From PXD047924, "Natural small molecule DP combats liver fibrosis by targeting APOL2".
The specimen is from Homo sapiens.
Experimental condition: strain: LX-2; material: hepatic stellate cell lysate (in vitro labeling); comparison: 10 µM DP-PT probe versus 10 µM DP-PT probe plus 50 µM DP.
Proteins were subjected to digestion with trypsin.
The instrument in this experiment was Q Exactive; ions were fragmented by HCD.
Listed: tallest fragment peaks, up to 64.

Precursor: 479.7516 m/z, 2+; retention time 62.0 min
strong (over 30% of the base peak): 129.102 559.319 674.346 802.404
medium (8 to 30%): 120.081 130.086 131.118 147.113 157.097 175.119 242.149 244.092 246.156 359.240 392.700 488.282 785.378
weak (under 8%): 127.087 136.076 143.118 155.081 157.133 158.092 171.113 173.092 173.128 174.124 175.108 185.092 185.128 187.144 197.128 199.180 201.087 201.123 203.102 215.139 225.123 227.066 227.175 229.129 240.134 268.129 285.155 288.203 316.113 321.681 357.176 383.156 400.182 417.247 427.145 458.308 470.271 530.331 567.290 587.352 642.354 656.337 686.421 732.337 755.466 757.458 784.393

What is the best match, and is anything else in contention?
  (+43.01)-LQDAEIAR: 0.85
  something else: 0.15

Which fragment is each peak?
y6 = 674.346 | a1 = 129.102 | y5 = 559.319 | y7 = 802.404 | y3 = 359.240 | y4 = 488.282 | y7-H2O 2+ = 392.700 | y1 = 175.119 | b1 = 157.097 | y7-NH3 = 785.378 | y2 = 246.156 | internal QD = 244.092 | internal AE = 201.087 | b2-NH3 = 268.129 | internal IA-CO = 157.133 | internal DAE = 316.113 | internal IA = 185.128 | b2 = 285.155 | y2-NH3 = 229.129 | y1-NH3 = 158.092 | y4-H2O = 470.271 | b3-NH3 = 383.156 | b3 = 400.182 | internal AE-CO = 173.092 | y6-H2O = 656.337

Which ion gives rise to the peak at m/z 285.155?
The ion b2 accounts for m/z 285.155: the first 2 residues (LQ), charge 1+.